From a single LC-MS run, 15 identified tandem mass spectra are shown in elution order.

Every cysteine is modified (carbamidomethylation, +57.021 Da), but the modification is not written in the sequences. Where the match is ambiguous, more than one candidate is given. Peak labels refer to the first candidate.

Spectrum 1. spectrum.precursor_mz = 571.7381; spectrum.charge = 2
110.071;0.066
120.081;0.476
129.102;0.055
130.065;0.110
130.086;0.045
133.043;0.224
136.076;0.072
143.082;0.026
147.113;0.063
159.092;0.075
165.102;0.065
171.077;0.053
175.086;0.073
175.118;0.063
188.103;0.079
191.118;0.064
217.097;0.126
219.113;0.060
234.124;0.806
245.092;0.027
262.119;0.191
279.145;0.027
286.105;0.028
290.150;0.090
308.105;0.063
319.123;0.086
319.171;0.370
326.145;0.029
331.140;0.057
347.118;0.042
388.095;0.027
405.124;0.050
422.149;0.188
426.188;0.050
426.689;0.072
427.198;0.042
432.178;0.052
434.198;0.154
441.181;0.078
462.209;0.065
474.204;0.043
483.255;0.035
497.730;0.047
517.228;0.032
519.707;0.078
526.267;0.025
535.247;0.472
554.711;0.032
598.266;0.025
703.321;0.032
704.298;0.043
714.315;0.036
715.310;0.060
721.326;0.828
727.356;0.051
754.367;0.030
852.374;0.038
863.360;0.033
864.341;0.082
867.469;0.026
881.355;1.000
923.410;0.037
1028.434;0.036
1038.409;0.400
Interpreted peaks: immonium F at 120.08; immonium C(cam) at 133.04; immonium W at 159.09; y1 at 175.12; a2 at 234.12; b2-NH3 at 245.09; b2 at 262.12; internal-FC at 308.11; internal-CW-CO at 319.12; y3 at 319.17; internal-CW at 347.12; b3-NH3 at 405.12; b3 at 422.15; y7-H2O²⁺ at 432.18; y4 at 434.20; y7²⁺ at 441.18; y5 at 535.25; y6-H2O at 703.32; y6-NH3 at 704.30; y6 at 721.33; y7 at 881.36; y8 at 1028.43
Best match: NFCWTDGSR, almost certain, 99%
Mods: only the fixed ones
Formula: C48H67N15O16S
Monoisotopic mass: 1141.4611 Da
Bond coverage: 7 of 8

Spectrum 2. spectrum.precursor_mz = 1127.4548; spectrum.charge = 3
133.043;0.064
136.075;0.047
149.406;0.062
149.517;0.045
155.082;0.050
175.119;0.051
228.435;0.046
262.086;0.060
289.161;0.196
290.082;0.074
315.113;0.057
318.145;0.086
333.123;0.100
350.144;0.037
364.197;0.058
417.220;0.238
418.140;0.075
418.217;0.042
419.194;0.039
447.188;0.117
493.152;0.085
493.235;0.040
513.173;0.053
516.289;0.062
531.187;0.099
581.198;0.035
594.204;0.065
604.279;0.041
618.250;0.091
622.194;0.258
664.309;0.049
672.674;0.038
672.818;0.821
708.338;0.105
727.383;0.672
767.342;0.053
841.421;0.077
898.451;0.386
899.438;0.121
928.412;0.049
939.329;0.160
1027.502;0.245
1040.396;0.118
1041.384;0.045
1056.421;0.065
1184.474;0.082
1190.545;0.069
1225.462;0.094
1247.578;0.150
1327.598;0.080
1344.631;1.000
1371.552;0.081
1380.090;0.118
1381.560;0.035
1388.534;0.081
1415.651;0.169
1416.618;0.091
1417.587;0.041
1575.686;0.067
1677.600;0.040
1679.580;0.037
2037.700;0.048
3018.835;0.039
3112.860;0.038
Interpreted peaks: a1 at 133.04; immonium Y at 136.08; internal-PG at 155.08; y1 at 175.12; b2 at 262.09; y3 at 289.16; internal-CE at 290.08; b3-H2O at 315.11; internal-PGY at 318.15; b3 at 333.12; y7²⁺ at 364.20; y4 at 417.22; internal-CEQ at 418.14; internal-PGYT at 419.19; internal-EPGY at 447.19; b4 at 493.15; y5 at 516.29; a5 at 594.20; internal-PGYEGN at 618.25; b5 at 622.19; y13-NH3²⁺ at 664.31; y13²⁺ at 672.82; y14²⁺ at 708.34; y7 at 727.38; y8 at 841.42; y9 at 898.45; b8 at 939.33; y10 at 1027.50; b9 at 1040.40; y11 at 1190.55; b11 at 1225.46; y12 at 1247.58; y13-NH3 at 1327.60; y13 at 1344.63; y25-NH3²⁺ at 1371.55; y25²⁺ at 1380.09; b12 at 1388.53; y14 at 1415.65; y15 at 1575.69; b14 at 1677.60
Best match: CTACEPGYTGQYCEQCAPGYEGNPNVQGGR, almost certain, 99%
Mods: only the fixed ones
Formula: C137H202N42O51S4
Monoisotopic mass: 3379.3387 Da
Bond coverage: 22 of 29

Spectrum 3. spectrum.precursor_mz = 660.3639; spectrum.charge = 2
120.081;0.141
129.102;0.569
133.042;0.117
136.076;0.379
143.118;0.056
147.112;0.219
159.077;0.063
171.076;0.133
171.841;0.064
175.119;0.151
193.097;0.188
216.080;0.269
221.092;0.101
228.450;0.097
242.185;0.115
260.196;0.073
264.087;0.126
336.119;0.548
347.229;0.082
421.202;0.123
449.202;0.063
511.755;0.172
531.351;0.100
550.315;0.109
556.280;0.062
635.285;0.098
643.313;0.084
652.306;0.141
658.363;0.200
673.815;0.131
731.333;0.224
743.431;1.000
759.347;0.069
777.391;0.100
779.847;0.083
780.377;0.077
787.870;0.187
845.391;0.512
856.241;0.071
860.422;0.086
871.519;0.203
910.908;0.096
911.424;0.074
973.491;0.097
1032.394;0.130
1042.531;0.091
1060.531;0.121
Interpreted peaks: y1-H2O at 129.10; immonium Y at 136.08; y1 at 147.11; a2 at 193.10; b2 at 221.09; y2-H2O at 242.19; y2 at 260.20; b3 at 336.12; y3 at 347.23; b4 at 449.20; y5 at 531.35; y10²⁺ at 550.32; y7 at 743.43; b8 at 860.42; y8 at 871.52; b9 at 973.49; b10-H2O at 1042.53; b10 at 1060.53
Best match: GYDLKPDAISIK, almost certain, 99%
Mods: none
Formula: C60H98N14O19
Monoisotopic mass: 1318.7133 Da
Bond coverage: 9 of 11

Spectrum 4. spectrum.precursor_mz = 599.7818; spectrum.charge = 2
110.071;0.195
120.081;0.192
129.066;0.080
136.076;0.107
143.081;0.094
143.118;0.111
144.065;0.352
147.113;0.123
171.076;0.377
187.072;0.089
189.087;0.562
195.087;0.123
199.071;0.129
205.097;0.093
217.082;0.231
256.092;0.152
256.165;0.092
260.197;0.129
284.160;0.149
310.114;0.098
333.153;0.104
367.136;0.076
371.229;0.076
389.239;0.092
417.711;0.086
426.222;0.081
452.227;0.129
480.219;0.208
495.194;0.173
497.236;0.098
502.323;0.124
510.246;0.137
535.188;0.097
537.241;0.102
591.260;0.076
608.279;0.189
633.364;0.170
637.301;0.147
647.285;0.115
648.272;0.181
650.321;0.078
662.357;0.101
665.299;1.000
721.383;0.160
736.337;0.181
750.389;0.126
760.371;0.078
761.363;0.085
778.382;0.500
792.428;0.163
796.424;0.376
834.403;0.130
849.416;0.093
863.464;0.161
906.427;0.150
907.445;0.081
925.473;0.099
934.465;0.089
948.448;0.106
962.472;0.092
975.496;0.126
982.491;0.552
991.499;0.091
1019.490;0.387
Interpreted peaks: immonium Y at 136.08; y1 at 147.11; a2 at 189.09; b2-H2O at 199.07; b2 at 217.08; b3-H2O at 256.09; y2 at 260.20; y3-H2O at 371.23; y3 at 389.24; y4 at 502.32; internal-EYML at 537.24; y5 at 633.36; y6 at 796.42; y7 at 925.47; y8 at 982.49
Best match: DTGEYMLELK, highly likely, 90%
Mods: none
Formula: C52H83N11O19S
Monoisotopic mass: 1197.5587 Da
Bond coverage: 8 of 9

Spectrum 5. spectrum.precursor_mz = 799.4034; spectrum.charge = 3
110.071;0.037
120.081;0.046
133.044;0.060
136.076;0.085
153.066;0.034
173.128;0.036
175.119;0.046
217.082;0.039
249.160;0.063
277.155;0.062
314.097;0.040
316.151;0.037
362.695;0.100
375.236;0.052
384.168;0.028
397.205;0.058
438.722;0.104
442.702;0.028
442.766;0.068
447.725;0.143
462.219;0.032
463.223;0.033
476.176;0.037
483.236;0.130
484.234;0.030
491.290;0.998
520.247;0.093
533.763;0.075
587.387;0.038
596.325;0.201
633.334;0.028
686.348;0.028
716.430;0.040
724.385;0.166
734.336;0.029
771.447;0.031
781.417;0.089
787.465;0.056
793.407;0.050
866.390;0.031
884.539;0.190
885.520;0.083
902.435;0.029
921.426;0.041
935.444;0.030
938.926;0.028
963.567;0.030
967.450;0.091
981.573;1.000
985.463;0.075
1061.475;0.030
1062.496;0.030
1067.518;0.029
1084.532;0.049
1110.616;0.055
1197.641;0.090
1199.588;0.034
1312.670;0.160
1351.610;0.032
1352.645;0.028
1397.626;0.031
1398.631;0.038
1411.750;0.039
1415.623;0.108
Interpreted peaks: immonium H at 110.07; immonium C(cam) at 133.04; y1 at 175.12; internal-SE at 217.08; internal-TVD at 316.15; b6²⁺ at 362.70; y3 at 375.24; b3 at 384.17; b7²⁺ at 442.70; y8²⁺ at 442.77; b4 at 483.24; b8-H2O²⁺ at 484.23; y9²⁺ at 491.29; b9-H2O²⁺ at 533.76; y5 at 587.39; b5 at 596.33; y6 at 716.43; b6 at 724.39; y7 at 787.47; precursor-H2O³⁺ at 793.41; b7-H2O at 866.39; y9-H2O at 963.57; b8-H2O at 967.45; y9 at 981.57; b8 at 985.46; b9-NH3 at 1067.52; b9 at 1084.53; y10 at 1110.62; y11 at 1197.64; y12 at 1312.67; b12-H2O at 1397.63; b12-H2O M+1 at 1398.63; y13 at 1411.75; b12 at 1415.62
Best match: HM[Oxidation]VVIQCTVDSEPPAELVLSR, almost certain, 99%
Mods: oxidation on M2
Formula: C102H170N28O34S2
Monoisotopic mass: 2395.1876 Da
Bond coverage: 16 of 20

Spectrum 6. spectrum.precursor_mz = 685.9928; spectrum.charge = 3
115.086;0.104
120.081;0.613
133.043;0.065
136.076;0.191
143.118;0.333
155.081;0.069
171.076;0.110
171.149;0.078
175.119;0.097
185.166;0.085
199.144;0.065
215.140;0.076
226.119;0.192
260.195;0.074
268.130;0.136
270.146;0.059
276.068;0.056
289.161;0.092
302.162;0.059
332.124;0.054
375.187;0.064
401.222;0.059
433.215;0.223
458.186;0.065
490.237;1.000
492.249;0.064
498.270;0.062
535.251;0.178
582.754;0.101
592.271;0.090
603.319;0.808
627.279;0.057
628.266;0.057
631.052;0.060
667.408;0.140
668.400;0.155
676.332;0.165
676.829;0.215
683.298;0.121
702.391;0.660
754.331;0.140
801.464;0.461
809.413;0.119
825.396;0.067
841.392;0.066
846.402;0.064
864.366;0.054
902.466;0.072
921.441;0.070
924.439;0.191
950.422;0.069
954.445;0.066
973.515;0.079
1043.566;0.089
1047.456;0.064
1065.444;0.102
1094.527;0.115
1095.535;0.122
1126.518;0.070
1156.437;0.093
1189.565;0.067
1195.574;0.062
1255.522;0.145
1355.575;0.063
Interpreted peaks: immonium C(cam) at 133.04; immonium Y at 136.08; internal-VV-CO at 171.15; y1 at 175.12; internal-VV at 199.14; b3-H2O at 270.15; y6²⁺ at 302.16; b4 at 375.19; y4 at 433.22; y5 at 490.24; y6 at 603.32; y7 at 702.39; y8 at 801.46; y15²⁺ at 841.39; b10 at 1156.44; b11 at 1255.52
Best match: SSLSYEDVDCVVVIGGNSR, highly likely, 90%
Mods: only the fixed ones
Formula: C85H138N24O33S
Monoisotopic mass: 2054.9579 Da
Bond coverage: 8 of 18

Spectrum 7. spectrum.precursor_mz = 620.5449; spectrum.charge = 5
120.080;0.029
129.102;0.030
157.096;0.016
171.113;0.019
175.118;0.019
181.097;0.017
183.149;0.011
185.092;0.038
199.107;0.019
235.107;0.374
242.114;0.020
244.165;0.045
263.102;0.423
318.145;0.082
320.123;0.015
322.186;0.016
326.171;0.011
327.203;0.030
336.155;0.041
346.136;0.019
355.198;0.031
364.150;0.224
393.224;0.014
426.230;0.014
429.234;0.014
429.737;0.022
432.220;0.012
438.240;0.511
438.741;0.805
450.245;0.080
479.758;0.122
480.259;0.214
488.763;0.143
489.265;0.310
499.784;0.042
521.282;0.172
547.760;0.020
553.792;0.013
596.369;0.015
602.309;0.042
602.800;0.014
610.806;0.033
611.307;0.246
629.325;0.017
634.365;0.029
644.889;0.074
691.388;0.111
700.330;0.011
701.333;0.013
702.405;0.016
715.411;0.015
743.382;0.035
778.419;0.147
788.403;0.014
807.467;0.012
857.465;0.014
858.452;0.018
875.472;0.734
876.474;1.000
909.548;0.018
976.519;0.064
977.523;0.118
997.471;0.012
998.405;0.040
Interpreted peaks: immonium F at 120.08; b3²⁺ at 157.10; y1 at 175.12; b2-NH3 at 199.11; y11²⁺ at 596.37; b12²⁺ at 629.33; y12²⁺ at 644.89; y13²⁺ at 702.41; b14²⁺ at 743.38; y15²⁺ at 807.47; y8 at 909.55
Best match: SKPSKPSEPTFALDPIDPPGKPVPLNITR, highly likely, 90%
Mods: none
Formula: C141H228N36O42
Monoisotopic mass: 3097.6812 Da
Bond coverage: 8 of 28
Likely also present: DFTPSGIAGAFR (2+), giving b2 at 263.10; y2 at 322.19; b3 at 364.15; y3 at 393.22; y4 at 450.25; y5 at 521.28; y6 at 634.37; y7 at 691.39; y8 at 778.42; y9 at 875.47; y10 at 976.52

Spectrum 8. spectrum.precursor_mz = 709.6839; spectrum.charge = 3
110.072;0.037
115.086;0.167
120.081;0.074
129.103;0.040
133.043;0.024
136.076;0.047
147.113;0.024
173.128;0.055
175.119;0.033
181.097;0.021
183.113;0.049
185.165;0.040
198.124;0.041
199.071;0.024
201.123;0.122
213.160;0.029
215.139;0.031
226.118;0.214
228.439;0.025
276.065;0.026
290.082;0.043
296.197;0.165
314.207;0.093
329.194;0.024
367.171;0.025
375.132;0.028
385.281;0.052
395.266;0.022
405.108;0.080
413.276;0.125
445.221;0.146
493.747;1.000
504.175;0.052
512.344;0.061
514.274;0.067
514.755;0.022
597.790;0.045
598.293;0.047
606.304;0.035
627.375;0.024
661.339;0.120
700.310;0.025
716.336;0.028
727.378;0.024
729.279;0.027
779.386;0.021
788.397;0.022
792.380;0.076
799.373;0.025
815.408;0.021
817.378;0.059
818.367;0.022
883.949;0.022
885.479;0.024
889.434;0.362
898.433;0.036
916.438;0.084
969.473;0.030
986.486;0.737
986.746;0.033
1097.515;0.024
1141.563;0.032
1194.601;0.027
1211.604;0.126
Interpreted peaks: immonium F at 120.08; immonium C(cam) at 133.04; a2 at 173.13; y1 at 175.12; b2-H2O at 183.11; internal-LV-CO at 185.17; internal-PQ-CO at 198.12; b2 at 201.12; internal-LV at 213.16; internal-TL at 215.14; internal-PQ at 226.12; internal-DC at 276.07; internal-CE at 290.08; b3-H2O at 296.20; b3 at 314.21; y3 at 329.19; internal-VDC at 375.13; a4 at 385.28; b4-H2O at 395.27; internal-DCE at 405.11; b4 at 413.28; y8²⁺ at 445.22; y9²⁺ at 493.75; internal-VDCE at 504.18; b5 at 512.34; y5 at 514.27; y11-NH3²⁺ at 597.79; y11-NH3²⁺ M+1 at 598.29; y11²⁺ at 606.30; b6 at 627.38; y6 at 661.34; y7 at 792.38; y8 at 889.43; b8-H2O at 898.43; b8 at 916.44; y9 at 986.49; y10-NH3 at 1097.52; b10 at 1141.56; y11 at 1211.60
Best match: VTLVVDCEPQPPMFGQGPR, almost certain, 99%
Mods: only the fixed ones
Formula: C93H147N25O28S2
Monoisotopic mass: 2126.0289 Da
Bond coverage: 13 of 18

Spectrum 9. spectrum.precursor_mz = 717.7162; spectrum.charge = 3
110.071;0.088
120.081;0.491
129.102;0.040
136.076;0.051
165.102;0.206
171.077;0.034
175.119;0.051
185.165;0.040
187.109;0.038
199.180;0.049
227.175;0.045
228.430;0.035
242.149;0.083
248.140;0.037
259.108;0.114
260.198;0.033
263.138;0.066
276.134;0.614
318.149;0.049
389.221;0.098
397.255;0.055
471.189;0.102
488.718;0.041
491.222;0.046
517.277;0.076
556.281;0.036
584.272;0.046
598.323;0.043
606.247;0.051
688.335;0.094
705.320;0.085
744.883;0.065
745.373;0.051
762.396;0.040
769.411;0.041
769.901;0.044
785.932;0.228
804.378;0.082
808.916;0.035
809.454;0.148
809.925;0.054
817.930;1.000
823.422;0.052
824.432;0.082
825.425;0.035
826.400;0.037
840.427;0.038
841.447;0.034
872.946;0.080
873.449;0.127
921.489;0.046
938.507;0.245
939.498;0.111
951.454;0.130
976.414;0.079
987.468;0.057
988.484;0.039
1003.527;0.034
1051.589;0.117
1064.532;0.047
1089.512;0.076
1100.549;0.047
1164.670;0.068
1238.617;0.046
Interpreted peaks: immonium H at 110.07; immonium F at 120.08; y1-H2O at 129.10; internal-II-CO at 199.18; internal-II at 227.18; internal-QI at 242.15; a2 at 248.14; b2-NH3 at 259.11; y2 at 260.20; b2 at 276.13; b3 at 389.22; y3 at 397.26; internal-PPEM[Oxidation] at 471.19; b4 at 517.28; internal-PPEM[Oxidation]I at 584.27; y13²⁺ at 769.41; y14-CH4SO²⁺ at 785.93; y14-H2O²⁺ at 808.92; y7 at 809.45; y14²⁺ at 817.93; b7 at 840.43; y15-H2O²⁺ at 872.95; y15-NH3²⁺ at 873.45; y8-NH3 at 921.49; y8 at 938.51; b8 at 987.47; y9 at 1051.59; b9 at 1100.55; y10 at 1164.67
Best match: FQIQPPEM[Oxidation]IIEGNQLHIK, almost certain, 99%
Mods: oxidation on M8
Formula: C97H155N25O28S
Monoisotopic mass: 2150.1194 Da
Bond coverage: 11 of 17

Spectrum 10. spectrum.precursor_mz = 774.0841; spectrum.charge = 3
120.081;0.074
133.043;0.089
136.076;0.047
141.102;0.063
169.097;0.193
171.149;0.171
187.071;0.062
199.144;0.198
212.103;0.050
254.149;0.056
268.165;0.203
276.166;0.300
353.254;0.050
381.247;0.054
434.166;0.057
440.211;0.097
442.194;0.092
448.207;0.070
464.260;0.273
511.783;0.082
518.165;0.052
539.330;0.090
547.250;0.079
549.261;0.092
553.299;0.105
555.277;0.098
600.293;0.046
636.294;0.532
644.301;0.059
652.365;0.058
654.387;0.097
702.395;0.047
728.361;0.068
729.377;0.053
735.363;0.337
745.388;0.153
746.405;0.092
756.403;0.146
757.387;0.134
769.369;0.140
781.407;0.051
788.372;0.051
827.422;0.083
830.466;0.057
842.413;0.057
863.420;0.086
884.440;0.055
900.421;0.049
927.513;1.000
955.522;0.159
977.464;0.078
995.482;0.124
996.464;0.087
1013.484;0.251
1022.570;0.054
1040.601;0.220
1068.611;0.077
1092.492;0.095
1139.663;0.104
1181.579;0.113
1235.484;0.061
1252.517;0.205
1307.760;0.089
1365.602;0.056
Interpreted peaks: b3-H2O at 254.15; internal-PAV at 268.17; internal-PAVI at 381.25; internal-PNVE at 440.21; y8²⁺ at 464.26; internal-PNVEI at 553.30; b6 at 600.29; internal-PNVEIV at 652.37; y12²⁺ at 654.39; b8 at 728.36; b9 at 827.42; y7 at 830.47; b10 at 884.44; y8 at 927.51; b11-H2O at 995.48; b11-NH3 at 996.46; b11 at 1013.48; y9-H2O at 1022.57; y9 at 1040.60; y10 at 1139.66; b13 at 1181.58; y12 at 1307.76
Best match: ISAVNDAGVGEPAVIPNVEIVEK, highly likely, 90%
Mods: none
Formula: C102H170N26O35
Monoisotopic mass: 2319.2322 Da
Bond coverage: 9 of 22
Likely also present: VVIGGFGDPLICDNQVSTGDTR (3+), giving b2 at 199.14; y2 at 276.17; y5 at 549.26; y6 at 636.29; y7 at 735.36; b8 at 745.39; y8 at 863.42; b10 at 955.52; y9 at 977.46; b11 at 1068.61; y10 at 1092.49; y11 at 1252.52; y12 at 1365.60

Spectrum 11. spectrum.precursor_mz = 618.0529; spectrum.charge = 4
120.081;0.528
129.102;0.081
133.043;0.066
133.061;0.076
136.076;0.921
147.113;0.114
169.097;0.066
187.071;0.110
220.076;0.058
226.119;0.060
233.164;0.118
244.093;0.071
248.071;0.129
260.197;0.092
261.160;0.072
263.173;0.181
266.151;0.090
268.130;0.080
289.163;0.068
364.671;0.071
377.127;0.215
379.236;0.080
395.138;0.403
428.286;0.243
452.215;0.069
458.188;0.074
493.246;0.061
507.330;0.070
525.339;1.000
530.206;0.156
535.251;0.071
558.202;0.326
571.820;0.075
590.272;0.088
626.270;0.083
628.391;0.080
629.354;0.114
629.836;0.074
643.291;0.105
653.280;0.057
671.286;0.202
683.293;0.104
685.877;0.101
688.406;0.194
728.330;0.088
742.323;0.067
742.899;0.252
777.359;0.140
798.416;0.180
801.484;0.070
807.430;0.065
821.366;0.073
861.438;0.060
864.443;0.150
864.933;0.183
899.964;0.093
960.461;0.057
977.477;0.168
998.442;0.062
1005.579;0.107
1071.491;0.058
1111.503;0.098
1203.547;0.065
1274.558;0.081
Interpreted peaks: immonium F at 120.08; y1-H2O at 129.10; a1 at 133.04; immonium Y at 136.08; y1 at 147.11; internal-PA at 169.10; internal-AD at 187.07; a2 at 220.08; internal-FL-CO at 233.16; internal-DQ at 244.09; b2 at 248.07; y2 at 260.20; internal-FL at 261.16; y5²⁺ at 263.17; internal-PPA at 266.15; b3-H2O at 377.13; internal-PPAI at 379.24; b3 at 395.14; y4 at 428.29; y5 at 525.34; a4 at 530.21; b4 at 558.20; y10²⁺ at 571.82; a5 at 643.29; b5-H2O at 653.28; b5 at 671.29; y12²⁺ at 685.88; y6 at 688.41; b6 at 742.32; y13²⁺ at 742.90; y14-NH3²⁺ at 798.42; y7 at 801.48; y15²⁺ at 864.44; y16²⁺ at 899.96; y9 at 1005.58
Best match: CSFYLADQNIDHGFLYPPAIK, almost certain, 99%
Mods: only the fixed ones
Formula: C115H165N27O32S
Monoisotopic mass: 2468.1835 Da
Bond coverage: 15 of 20

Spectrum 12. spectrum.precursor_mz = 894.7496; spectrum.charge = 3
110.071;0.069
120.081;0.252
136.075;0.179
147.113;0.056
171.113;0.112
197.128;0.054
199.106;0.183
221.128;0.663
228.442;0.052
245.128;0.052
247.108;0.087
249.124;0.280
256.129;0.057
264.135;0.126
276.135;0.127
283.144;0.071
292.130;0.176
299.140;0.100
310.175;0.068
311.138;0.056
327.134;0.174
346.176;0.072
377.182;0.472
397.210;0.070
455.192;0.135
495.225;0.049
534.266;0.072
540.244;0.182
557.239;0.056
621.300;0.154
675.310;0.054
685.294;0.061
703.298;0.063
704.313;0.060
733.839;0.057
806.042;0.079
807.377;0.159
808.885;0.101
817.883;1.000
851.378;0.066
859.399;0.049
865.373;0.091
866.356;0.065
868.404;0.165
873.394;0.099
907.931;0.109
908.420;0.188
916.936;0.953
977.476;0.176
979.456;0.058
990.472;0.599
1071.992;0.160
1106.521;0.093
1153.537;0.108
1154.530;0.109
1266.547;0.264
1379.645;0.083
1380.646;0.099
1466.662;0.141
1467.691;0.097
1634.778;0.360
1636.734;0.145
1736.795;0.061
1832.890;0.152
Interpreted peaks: immonium H at 110.07; immonium F at 120.08; immonium Y at 136.08; y1 at 147.11; internal-GL at 171.11; y3²⁺ at 199.11; a2 at 221.13; internal-FP at 245.13; b2 at 249.12; internal-PAS at 256.13; internal-QY-CO at 264.14; internal-FQ at 276.14; internal-YF-CO at 283.14; internal-QY at 292.13; internal-YY-CO at 299.14; y2 at 310.18; internal-YF at 311.14; internal-YY at 327.13; internal-FPT at 346.18; b3 at 377.18; y3 at 397.21; internal-QYY at 455.19; y4 at 534.27; b4 at 540.24; y5 at 621.30; a5 at 675.31; b5-H2O at 685.29; b5 at 703.30; y12²⁺ at 733.84; y6 at 807.38; y14-H2O²⁺ at 808.89; y14²⁺ at 817.88; y15-H2O²⁺ at 859.40; y15²⁺ at 868.40; y16-H2O²⁺ at 907.93; y16-NH3²⁺ at 908.42; y16²⁺ at 916.94; y8 at 977.48; y17²⁺ at 990.47; y18²⁺ at 1071.99; y9 at 1106.52; y19²⁺ at 1153.54; y10 at 1266.55; y11 at 1379.65; y11 M+1 at 1380.65; y12 at 1466.66; y14 at 1634.78; y16 at 1832.89
Best match: TFQYYFPTPASLCEGLWSHSYK, almost certain, 99%
Mods: only the fixed ones
Formula: C127H172N28O35S
Monoisotopic mass: 2681.2261 Da
Bond coverage: 18 of 21

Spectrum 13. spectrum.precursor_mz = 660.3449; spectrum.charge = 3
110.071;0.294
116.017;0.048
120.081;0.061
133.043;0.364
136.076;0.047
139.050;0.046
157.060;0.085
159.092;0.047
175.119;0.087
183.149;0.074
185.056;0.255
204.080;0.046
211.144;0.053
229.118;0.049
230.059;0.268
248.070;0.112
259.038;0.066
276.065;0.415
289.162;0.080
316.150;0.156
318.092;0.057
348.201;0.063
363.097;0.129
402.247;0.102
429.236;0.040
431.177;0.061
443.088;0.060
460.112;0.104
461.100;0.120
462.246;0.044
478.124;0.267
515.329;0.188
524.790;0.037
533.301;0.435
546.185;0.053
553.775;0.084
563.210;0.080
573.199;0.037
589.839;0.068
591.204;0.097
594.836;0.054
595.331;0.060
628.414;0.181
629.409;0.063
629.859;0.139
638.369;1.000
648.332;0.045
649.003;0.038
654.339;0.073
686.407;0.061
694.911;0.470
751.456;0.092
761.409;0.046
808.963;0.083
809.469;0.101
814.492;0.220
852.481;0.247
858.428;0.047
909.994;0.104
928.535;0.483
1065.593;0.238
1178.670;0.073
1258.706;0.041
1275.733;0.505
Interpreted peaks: immonium H at 110.07; a1 at 133.04; immonium W at 159.09; y1 at 175.12; internal-LP-CO at 183.15; internal-LP at 211.14; internal-DI at 229.12; a2 at 248.07; b2 at 276.07; y2 at 289.16; internal-SDI at 316.15; internal-DSD at 318.09; internal-PLH at 348.20; b3 at 363.10; y3 at 402.25; internal-SDIL at 429.24; internal-DSDI at 431.18; b4-H2O at 460.11; internal-PLHN at 462.25; b4 at 478.12; y4 at 515.33; y8-NH3²⁺ at 524.79; y8²⁺ at 533.30; a5 at 563.21; b5-H2O at 573.20; y9²⁺ at 589.84; b5 at 591.20; y5 at 628.41; y10-NH3²⁺ at 629.86; y10²⁺ at 638.37; precursor-H2O³⁺ at 654.34; y11²⁺ at 694.91; y12²⁺ at 751.46; internal-PLHNWL at 761.41; y13²⁺ at 808.96; y13²⁺ M+1 at 809.47; y6 at 814.49; y14²⁺ at 852.48; y15²⁺ at 909.99; y7 at 928.54; y8 at 1065.59; y9 at 1178.67; y10-NH3 at 1258.71; y10 at 1275.73
Best match: CDSDILPLHNWLLLNR, almost certain, 99%
Mods: only the fixed ones
Formula: C88H139N25O25S
Monoisotopic mass: 1978.0095 Da
Bond coverage: 15 of 15

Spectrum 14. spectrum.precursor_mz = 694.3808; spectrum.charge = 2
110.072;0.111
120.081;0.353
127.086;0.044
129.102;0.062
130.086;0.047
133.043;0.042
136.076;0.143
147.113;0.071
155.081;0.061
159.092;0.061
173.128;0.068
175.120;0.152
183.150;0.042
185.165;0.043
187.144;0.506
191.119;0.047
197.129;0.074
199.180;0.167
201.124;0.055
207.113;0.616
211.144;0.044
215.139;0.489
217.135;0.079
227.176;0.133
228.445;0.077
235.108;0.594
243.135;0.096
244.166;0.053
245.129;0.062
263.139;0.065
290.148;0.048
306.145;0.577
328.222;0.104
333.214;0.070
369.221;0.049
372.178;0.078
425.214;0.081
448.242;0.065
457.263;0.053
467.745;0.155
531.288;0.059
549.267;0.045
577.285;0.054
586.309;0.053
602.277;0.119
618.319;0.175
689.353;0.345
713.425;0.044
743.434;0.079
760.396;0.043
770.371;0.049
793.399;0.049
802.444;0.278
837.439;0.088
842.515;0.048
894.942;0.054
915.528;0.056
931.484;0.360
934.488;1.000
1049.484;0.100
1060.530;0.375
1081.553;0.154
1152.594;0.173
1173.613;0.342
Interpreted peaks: y1 at 175.12; a2 at 187.14; b2-H2O at 197.13; b2 at 215.14; y2 at 290.15; b3 at 328.22; internal-LEE at 372.18; b4 at 457.26; y4 at 531.29; b5 at 586.31; y5 at 618.32; y6 at 689.35; y7 at 802.44; y8 at 931.48; y9 at 1060.53; y10 at 1173.61
Best match: TLLEELASQLDR, highly likely, 90%
Mods: none
Formula: C59H102N16O22
Monoisotopic mass: 1386.7355 Da
Bond coverage: 9 of 11

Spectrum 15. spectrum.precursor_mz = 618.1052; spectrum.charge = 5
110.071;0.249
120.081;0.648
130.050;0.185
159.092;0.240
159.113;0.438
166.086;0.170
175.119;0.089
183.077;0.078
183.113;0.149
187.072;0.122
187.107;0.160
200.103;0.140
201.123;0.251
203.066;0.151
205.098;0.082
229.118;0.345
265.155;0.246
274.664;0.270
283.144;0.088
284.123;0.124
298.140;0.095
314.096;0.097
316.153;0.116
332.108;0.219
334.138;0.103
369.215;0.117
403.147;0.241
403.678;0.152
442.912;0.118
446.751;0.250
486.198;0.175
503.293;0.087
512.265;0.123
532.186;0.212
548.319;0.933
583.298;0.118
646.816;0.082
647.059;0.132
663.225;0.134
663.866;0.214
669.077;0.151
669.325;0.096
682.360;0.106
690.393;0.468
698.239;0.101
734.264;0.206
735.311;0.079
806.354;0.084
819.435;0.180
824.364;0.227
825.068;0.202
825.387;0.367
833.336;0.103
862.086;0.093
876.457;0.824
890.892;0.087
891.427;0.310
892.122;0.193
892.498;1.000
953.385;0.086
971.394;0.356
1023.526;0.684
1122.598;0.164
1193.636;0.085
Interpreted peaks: immonium H at 110.07; immonium F at 120.08; immonium W at 159.09; y1 at 175.12; a2 at 201.12; b2 at 229.12; y5-H2O²⁺ at 283.14; b3-H2O at 298.14; b3 at 316.15; y12³⁺ at 442.91; y8²⁺ at 446.75; y9²⁺ at 503.29; y4 at 512.27; y5 at 583.30; y12²⁺ at 663.87; y6 at 682.36; y20³⁺ at 825.07; y22³⁺ at 891.43; y8 at 892.50
Best match: LDSVAQWMEHFETWPSHLPIVAHAER, highly likely, 90%
Mods: none
Formula: C141H204N38O39S
Monoisotopic mass: 3085.4869 Da
Bond coverage: 11 of 25

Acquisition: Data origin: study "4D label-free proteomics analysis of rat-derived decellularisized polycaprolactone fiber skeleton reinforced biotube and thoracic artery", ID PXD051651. This sample is of Rattus norvegicus origin. The study profiles the proteins in two decellularized rat-derived scaffolds to judge their capacity to induce vascular regeneration as vascular grafts. It compares a decellularized polycaprolactone fiber skeleton reinforced biotube with decellularized thoracic artery using label-free proteomics. Experimental condition: material: decellularized polycaprolactone fiber reinforced biotube. Cleaved with trypsin. The peptide ions were fragmented by HCD; the mass spectrometer was Orbitrap Fusion.